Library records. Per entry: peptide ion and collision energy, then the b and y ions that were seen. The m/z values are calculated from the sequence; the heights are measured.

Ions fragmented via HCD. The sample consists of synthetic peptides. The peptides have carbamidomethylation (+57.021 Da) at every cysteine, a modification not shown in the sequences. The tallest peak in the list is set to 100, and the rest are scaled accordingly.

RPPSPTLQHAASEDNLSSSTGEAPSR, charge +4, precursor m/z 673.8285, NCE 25
175.119 1 y1
180.106 1 y3(2+)
254.161 1 b2
262.151 1 y2
359.180 4 y7(2+)
359.204 15 y3
375.219 1 b7(2+)
402.696 2 y8(2+)
430.241 17 y4
438.246 1 b4
439.248 1 b8(2+)
446.212 2 y9(2+)
489.728 3 y10(2+)
496.579 1 b14(3+)
507.778 2 b9(2+)
534.594 4 b15(3+)
543.296 4 b10(2+)
546.270 1 y11(2+)
559.283 12 y5
572.288 14 b16(3+)
578.815 10 b11(2+)
601.299 18 b17(3+)
616.305 52 y6
622.331 3 b12(2+)
630.310 1 b18(3+)
636.346 1 b6
659.320 1 b19(3+)
686.852 7 b13(2+)
693.003 1 b20(3+)
717.353 20 y7
744.365 17 b14(2+)
749.430 1 b7
755.024 1 b22(3+)
778.703 1 b23(3+)
801.387 100 b15(2+)
804.385 15 y8
857.929 32 b16(2+)
877.489 1 b8
891.417 19 y9
901.445 13 b17(2+)
944.961 6 b18(2+)
978.449 15 y10
988.477 2 b19(2+)
1014.548 1 b9
1039.001 1 b20(2+)
1067.512 1 b21(2+)
1085.585 1 b10
1132.033 1 b22(2+)
1156.622 1 b11

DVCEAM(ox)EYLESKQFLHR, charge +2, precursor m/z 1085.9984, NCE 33
175.119 85 y1
215.103 30 b2
312.178 60 y2
375.133 60 b3
425.262 43 y3
504.176 40 b4
572.330 54 y4
575.213 39 b5
579.325 4 y9(2+)
660.857 10 y10(2+)
700.389 59 y5
722.248 14 b6
725.378 7 y11(2+)
798.896 9 y12(2+)
828.484 39 y6
834.414 16 y13(2+)
851.291 15 b7
898.935 7 y14(2+)
915.516 100 y7
978.951 12 y15(2+)
1014.354 5 b8
1044.558 86 y8
1157.643 78 y9
1320.706 48 y10
1449.749 20 y11

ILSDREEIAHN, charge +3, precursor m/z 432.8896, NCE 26
133.061 2 y1
227.175 7 b2
270.120 8 y2
314.207 1 b3
341.157 3 y3
422.214 1 b7(2+)
434.717 4 y7(2+)
454.241 1 y4
492.231 2 y8(2+)
535.747 100 y9(2+)
583.283 9 y5
592.289 65 y10(2+)
712.326 1 y6
843.421 2 b7
1027.542 1 b9

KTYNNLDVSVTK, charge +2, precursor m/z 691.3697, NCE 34
147.113 39 y1
230.150 35 b2
248.160 100 y2
347.229 17 y3
367.695 2 b6(2+)
393.213 7 b3
425.209 5 b7(2+)
434.261 45 y4
474.743 1 b8(2+)
495.267 1 y9(2+)
507.256 4 b4
518.259 4 b9(2+)
533.329 33 y5
576.798 1 y10(2+)
618.317 2 b11(2+)
621.299 7 b5
648.356 24 y6
734.383 9 b6
761.440 12 y7
849.410 28 b7
875.483 13 y8
948.479 11 b8
989.526 17 y9
1035.510 15 b9
1134.579 8 b10
1152.589 23 y10
1235.627 5 b11
1253.637 21 y11

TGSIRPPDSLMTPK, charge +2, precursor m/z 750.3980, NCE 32
147.113 12 y1
244.166 100 y2
246.108 4 b3
345.213 15 y3
456.233 4 b9(2+)
512.775 6 b10(2+)
515.294 16 b5
578.295 3 b11(2+)
628.819 6 b12(2+)
676.370 6 y6
824.426 20 b8
911.458 11 b9
985.502 13 y9
1024.542 28 b10
1155.583 22 b11
1256.630 48 b12

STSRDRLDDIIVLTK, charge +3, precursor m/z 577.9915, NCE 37
147.113 39 y1
189.087 3 b2
248.160 24 y2
352.178 2 b6(2+)
361.245 3 y3
466.233 25 b8(2+)
523.747 100 b9(2+)
547.247 8 b5
580.289 55 b10(2+)
636.831 96 b11(2+)
686.365 68 b12(2+)
728.928 12 y12(2+)
742.907 28 b13(2+)
793.431 4 b14(2+)